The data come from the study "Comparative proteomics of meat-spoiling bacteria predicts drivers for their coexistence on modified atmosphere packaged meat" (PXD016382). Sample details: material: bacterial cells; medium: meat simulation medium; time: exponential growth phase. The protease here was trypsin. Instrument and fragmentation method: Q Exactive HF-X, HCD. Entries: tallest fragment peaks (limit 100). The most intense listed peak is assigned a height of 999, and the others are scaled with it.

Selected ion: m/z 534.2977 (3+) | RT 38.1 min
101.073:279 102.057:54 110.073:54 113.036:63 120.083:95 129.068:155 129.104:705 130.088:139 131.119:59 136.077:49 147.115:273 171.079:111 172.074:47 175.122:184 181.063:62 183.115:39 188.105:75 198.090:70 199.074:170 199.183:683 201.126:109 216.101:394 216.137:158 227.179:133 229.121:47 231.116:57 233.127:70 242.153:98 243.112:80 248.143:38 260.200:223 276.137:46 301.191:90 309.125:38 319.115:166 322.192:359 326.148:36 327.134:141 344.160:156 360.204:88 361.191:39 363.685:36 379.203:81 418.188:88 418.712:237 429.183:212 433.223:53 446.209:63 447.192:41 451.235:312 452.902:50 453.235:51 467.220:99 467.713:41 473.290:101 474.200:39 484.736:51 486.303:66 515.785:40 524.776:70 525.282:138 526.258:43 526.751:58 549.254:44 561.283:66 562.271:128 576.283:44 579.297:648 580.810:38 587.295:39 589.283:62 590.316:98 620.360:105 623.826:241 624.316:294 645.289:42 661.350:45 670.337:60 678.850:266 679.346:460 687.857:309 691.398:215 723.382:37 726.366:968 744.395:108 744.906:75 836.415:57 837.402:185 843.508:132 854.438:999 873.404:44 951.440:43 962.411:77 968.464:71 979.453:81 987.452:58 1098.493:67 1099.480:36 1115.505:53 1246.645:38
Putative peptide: LIQSEEENRLEIK
ID confidence: very high, 99%
Close rivals: none
Modifications: none
Formula: C68H117N19O25
Mass error: +15.3 ppm
Matched intensity: 28%
Backbone bonds with an ion: 6 of 12
From protein: Septation ring formation regulator EzrA (ezrA, A0AAW9JUH8)
Observed mass: 1599.871 Da
Order not fixed by the main ion series: S4-E5, E6-E11
Explained peaks: 101.073: imm Q | 102.057: imm E | 129.104: y1-18 | 130.088: y1-17 | 147.115: y1 | 199.183: a2 | 227.179: b2 | 260.200: y2 | 515.785: y8(2+) | 623.826: y10(2+) | 678.850: y11-18(2+) | 679.346: y11-17(2+) | 687.857: y11(2+) | 744.395: y12(2+) | 1246.645: y10
Further peaks fit a co-eluting peptide: TNQFQEFR [z=2] - 175.122: y1 | 216.101: b2 | 322.192: y2 | 344.160: b3 | 451.235: y3 | 579.297: y4 | 726.366: y5